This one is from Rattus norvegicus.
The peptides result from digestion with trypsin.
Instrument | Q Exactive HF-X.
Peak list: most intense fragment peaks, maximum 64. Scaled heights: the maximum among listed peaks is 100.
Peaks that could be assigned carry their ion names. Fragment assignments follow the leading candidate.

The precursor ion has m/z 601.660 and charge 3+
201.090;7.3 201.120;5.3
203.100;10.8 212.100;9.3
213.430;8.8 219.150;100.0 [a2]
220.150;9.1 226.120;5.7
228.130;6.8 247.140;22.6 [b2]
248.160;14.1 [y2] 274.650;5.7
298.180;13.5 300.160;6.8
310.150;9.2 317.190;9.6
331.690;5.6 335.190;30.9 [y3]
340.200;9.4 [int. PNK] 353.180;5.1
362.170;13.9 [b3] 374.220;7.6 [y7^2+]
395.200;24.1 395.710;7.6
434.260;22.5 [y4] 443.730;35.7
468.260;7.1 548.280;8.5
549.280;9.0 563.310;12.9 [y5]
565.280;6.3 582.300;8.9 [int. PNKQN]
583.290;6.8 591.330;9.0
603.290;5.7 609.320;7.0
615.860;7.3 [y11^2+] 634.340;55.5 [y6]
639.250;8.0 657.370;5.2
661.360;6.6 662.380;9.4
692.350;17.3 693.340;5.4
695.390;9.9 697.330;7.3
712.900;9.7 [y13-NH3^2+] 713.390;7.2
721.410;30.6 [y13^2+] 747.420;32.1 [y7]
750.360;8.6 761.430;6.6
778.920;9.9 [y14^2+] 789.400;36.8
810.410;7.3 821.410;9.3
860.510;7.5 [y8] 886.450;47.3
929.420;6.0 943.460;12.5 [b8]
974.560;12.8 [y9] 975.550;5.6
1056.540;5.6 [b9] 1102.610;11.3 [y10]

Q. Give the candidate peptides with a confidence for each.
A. FVDPNKQNLIAEVSTK (almost certain, 99%)